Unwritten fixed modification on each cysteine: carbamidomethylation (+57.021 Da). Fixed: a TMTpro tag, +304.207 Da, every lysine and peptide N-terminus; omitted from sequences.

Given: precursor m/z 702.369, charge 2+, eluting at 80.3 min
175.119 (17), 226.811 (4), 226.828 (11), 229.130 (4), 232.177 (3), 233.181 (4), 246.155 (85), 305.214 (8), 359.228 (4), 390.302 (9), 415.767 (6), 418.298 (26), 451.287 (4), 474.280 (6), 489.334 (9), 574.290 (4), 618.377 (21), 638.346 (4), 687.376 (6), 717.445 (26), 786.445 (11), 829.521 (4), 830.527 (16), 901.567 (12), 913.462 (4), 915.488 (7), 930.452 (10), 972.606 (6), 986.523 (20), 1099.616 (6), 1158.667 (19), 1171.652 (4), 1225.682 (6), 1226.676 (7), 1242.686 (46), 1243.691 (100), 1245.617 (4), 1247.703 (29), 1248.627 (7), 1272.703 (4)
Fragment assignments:
- 175.119: y1
- 474.280: y3
- 913.462: y6
- 638.346: b3
- 930.452: b5
- 305.214: intact tag
Candidates, best first:
- GEFYELWR, 0.90
Chemical formula: C61[13C]7H95N13[15N]2O17; Calculated mass: 1402.7206 Da; Matched intensity: 9%; Bonds covered: 4 of 7; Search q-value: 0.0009; Species: Bdellovibrio bacteriovorus; Observed mass: 1402.723 Da; Stretches of unproven order: G1-E2, Y4-E5, L6-W7

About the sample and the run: The sample is from Bdellovibrio bacteriovorus HD100. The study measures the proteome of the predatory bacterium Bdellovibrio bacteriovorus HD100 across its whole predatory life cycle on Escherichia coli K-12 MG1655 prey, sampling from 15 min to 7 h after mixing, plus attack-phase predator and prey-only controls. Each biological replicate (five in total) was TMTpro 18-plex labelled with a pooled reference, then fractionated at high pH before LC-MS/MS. The protease used was trypsin. Instrument | Orbitrap Fusion Lumos.